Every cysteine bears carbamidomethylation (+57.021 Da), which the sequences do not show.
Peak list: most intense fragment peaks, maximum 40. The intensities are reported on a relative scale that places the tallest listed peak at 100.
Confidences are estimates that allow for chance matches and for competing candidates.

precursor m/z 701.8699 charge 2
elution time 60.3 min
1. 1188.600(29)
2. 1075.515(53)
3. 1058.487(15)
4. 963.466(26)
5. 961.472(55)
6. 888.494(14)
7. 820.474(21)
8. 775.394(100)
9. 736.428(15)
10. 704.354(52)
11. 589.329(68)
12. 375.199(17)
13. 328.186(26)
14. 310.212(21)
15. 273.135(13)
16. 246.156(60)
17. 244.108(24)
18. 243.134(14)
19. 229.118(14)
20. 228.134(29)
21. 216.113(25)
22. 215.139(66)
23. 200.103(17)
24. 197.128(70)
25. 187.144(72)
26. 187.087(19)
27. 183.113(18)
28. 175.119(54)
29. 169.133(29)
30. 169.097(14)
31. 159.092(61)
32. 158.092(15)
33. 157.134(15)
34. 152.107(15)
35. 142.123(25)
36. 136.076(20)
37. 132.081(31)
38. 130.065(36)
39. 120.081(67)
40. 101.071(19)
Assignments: y1 at 175.119; y2 at 246.156; y3 at 375.199; y5 at 589.329; y6 at 704.354; y7 at 775.394; y8 at 961.472; y9 at 1075.515; y10 at 1188.600; b2 at 215.139; y1-17 at 158.092; y9-17 at 1058.487; b2-18 at 197.128; b3-18 at 310.212; a2 at 187.144; int(LN) at 228.134; int(LE) at 243.134; imm(W) at 159.092
Candidates, best first:
  LTLNWADTLEAR, probability 99%
Modifications: none
Calculated monoisotopic mass: 1401.7252 Da
Mass error: +0.0 ppm
Intensity explained: 63%
Backbone bonds with an ion: 9 of 11
Protein match: YbjN domain-containing protein (Synpcc7942_1412, Q31NC7)
Neutral mass: 1401.725 Da
Residues the ladder does not order: L1-T2, T8-L9

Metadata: The sample derives from Synechococcus elongatus PCC 7942 = FACHB-805. Recorded for this sample: strain: PCC 7942; material: isolated thylakoid membranes; genotype: wild type; medium: BG11; treatment: growth light (40 µmol photons m-2 s-1); time: 14 days. The proteins underwent trypsin digestion. Instrument | Q Exactive.